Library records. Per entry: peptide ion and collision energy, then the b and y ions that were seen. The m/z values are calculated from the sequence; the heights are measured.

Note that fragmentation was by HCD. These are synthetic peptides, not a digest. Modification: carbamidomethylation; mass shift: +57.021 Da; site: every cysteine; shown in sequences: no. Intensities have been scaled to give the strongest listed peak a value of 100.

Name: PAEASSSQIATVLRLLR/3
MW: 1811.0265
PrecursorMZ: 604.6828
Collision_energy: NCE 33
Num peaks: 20
169.10 37 b2
175.12 10 y1
288.20 1 y2
298.14 23 b3
369.18 9 b4
401.29 1 y3
435.80 1 y7^2+
456.21 2 b5
471.32 3 y8^2+
527.86 2 y9^2+
557.39 1 y4
591.89 4 y10^2+
635.40 8 y11^2+
678.92 23 y12^2+
706.38 1 b14^2+
722.44 54 y13^2+
757.95 63 y14^2+
822.48 100 y15^2+
857.99 82 y16^2+
941.63 1 y8

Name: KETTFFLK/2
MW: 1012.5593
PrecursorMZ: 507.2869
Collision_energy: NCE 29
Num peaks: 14
147.11 44 y1
258.14 7 b2
260.20 23 y2
359.19 3 b3
377.69 1 b6^2+
407.27 12 y3
460.24 1 b4
554.33 9 y4
607.31 12 b5
655.38 12 y5
754.38 21 b6
756.43 78 y6
867.46 28 b7
885.47 100 y7

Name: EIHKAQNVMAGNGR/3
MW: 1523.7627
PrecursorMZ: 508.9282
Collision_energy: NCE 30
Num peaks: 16
175.12 9 y1
232.14 2 y2
303.14 2 y6^2+
346.18 3 y3
380.19 10 b3
403.20 42 y4
460.75 3 b8^2+
474.24 100 y5
509.25 91 y10^2+
573.30 8 y11^2+
590.30 18 b11^2+
605.28 91 y6
641.83 17 y12^2+
704.35 10 y7
818.39 2 y8
1017.49 2 y10

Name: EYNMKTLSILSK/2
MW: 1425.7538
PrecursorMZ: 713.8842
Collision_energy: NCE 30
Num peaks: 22
147.11 36 y1
234.14 100 y2
293.11 18 b2
347.23 44 y3
407.16 47 b3
445.29 3 y8^2+
460.31 9 y4
538.20 8 b4
547.34 22 y5
567.83 44 y10^2+
649.36 38 y11^2+
660.43 15 y6
666.29 3 b5
761.48 68 y7
767.34 8 b6
880.42 9 b7
889.57 48 y8
967.46 12 b8
1020.61 31 y9
1080.54 19 b9
1134.66 24 y10
1193.62 9 b10

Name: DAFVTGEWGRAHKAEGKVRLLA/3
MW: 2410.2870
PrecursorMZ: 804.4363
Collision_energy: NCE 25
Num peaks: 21
187.07 10 b2
334.14 53 b3
433.21 15 b4
534.26 7 b5
542.85 13 y10^2+
611.37 8 y11^2+
664.31 8 b12^2+
728.36 47 b13^2+
753.45 14 y14^2+
756.51 11 y7
763.88 17 b14^2+
828.40 21 b15^2+
846.49 22 y15^2+
885.55 10 y8
911.02 8 y16^2+
920.96 5 b17^2+
939.53 49 y17^2+
956.59 21 y9
990.05 100 y18^2+
1039.58 43 y19^2+
1113.12 10 y20^2+

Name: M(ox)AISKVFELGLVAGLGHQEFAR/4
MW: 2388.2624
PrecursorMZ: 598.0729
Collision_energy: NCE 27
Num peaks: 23
175.12 12 y1
219.08 19 b2
332.16 15 b3
395.54 6 y11^3+
422.71 11 y7^2+
461.74 16 b8^2+
507.76 53 y9^2+
518.28 12 b9^2+
543.28 100 y10^2+
546.79 19 b10^2+
547.29 17 b5
592.81 92 y11^2+
603.33 17 b11^2+
649.35 24 y12^2+
677.86 85 y13^2+
686.71 28 y19^3+
724.40 23 y20^3+
734.41 27 y14^2+
748.08 10 y21^3+
844.41 22 y7
872.46 11 y16^2+
922.47 27 b8
1092.58 9 b10

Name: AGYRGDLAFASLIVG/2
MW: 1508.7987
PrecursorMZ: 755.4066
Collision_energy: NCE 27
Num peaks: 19
175.11 23 y2
288.19 12 y3
402.70 3 b8^2+
448.23 1 b4
476.24 37 b9^2+
488.31 2 y5
511.76 57 b10^2+
555.27 92 b11^2+
611.81 35 b12^2+
620.28 4 b6
668.36 39 b13^2+
717.89 7 b14^2+
733.36 7 b7
804.40 31 b8
951.47 20 b9
1022.51 19 b10
1109.54 42 b11
1222.62 100 b12
1335.71 30 b13

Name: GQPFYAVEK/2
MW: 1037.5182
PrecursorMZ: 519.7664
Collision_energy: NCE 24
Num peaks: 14
147.11 1 y1
186.09 36 b2
276.16 1 y2
283.14 1 b3
375.22 1 y3
378.70 1 y6^2+
427.23 100 y7^2+
430.21 1 b4
446.26 2 y4
609.32 6 y5
756.39 4 y6
763.38 1 b7
853.45 82 y7
892.42 1 b8

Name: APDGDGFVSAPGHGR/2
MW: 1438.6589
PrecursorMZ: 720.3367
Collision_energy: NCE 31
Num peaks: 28
169.10 10 b2
175.12 9 y1
232.14 10 y2
284.12 11 b3
341.15 7 b4
369.20 4 y3
426.22 7 y4
456.17 28 b5
492.75 3 y10^2+
513.19 6 b6
523.27 80 y5
578.78 9 y12^2+
594.31 25 y6
633.28 3 b14^2+
636.29 9 y13^2+
660.26 15 b7
681.34 100 y7
684.82 60 y14^2+
759.33 14 b8
780.41 68 y8
846.36 7 b9
917.40 6 b10
927.48 19 y9
984.50 44 y10
1099.53 8 y11
1156.55 19 y12
1208.53 3 b13
1271.58 27 y13